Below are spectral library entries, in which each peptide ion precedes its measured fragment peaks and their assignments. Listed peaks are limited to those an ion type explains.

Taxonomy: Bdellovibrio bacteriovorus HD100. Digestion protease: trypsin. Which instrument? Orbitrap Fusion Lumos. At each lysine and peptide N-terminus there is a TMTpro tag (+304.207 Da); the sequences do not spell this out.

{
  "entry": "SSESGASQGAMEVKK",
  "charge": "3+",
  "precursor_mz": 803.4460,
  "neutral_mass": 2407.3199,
  "mz_values": [305.215, 392.248, 442.315, 451.282, 451.320, 491.850, 556.369, 580.323, 608.321, 621.890, 657.410, 685.920, 695.353, 752.374, 793.461, 795.412, 797.442, 823.411, 857.490, 883.620, 901.011, 910.441, 965.526, 979.512, 982.689, 1009.043, 1038.502, 1095.526, 1242.767, 1297.598, 1370.830, 1426.643, 1525.711, 1526.713, 1585.918],
  "intensity_values": [51, 49, 23, 14, 100, 50, 23, 18, 54, 60, 14, 39, 33, 35, 50, 14, 58, 73, 20, 75, 25, 46, 26, 69, 51, 26, 38, 32, 24, 31, 37, 35, 14, 22, 18],
  "label": ["intact tag", "b(1)", "y(2)++", "a(2)", "y(1)", "y(3)++", "y(4)++", "a(3)", "b(3)", "y(5)++", "y(6)++", "y(7)++", "b(4)", "b(5)", "y(9)++", "a(6)", "parent-H2O+++", "b(6)", "y(11)++", "y(2)", "y(12)++", "b(7)", "y(13)++", "b(14)++", "y(3)", "y(14)++", "b(8)", "b(9)", "y(5)", "b(11)", "y(7)", "b(12)", "b(13)", "b(13) isotope", "y(9)"]
}
Confidence: 99%

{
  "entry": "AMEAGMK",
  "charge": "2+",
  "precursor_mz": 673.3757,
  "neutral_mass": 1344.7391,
  "mz_values": [305.214, 348.256, 376.251, 451.319, 479.294, 507.291, 582.360, 608.338, 636.334, 639.382, 664.373, 679.374, 707.371, 710.417, 736.394, 764.391, 821.449, 839.460, 867.438, 895.430, 970.502],
  "intensity_values": [35, 31, 90, 92, 11, 48, 27, 25, 100, 89, 10, 11, 64, 65, 6, 49, 14, 40, 15, 49, 66],
  "label": ["intact tag", "a(1)", "b(1)", "y(1)", "a(2)", "b(2)", "y(2)", "a(3)", "b(3)", "y(3)", "parent-H2O++", "a(4)", "b(4)", "y(4)", "a(5)", "b(5)", "y(5)-H2O", "y(5)", "a(6)", "b(6)", "y(6)"]
}
Confidence: 99%

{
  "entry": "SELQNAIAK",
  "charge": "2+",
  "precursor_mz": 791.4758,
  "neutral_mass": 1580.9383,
  "mz_values": [305.214, 392.246, 451.320, 505.330, 521.288, 522.356, 634.374, 635.440, 706.480, 762.432, 782.956, 820.524, 876.477, 947.508, 948.579, 1060.605, 1131.632],
  "intensity_values": [100, 44, 92, 98, 56, 92, 35, 42, 28, 70, 40, 32, 43, 85, 20, 76, 36],
  "label": ["intact tag", "b(1)", "y(1)", "y(2)-NH3", "b(2)", "y(2)", "b(3)", "y(3)", "y(4)", "b(4)", "parent-NH3++", "y(5)", "b(5)", "b(6)", "y(6)", "b(7)", "b(8)"]
}
Confidence: 99%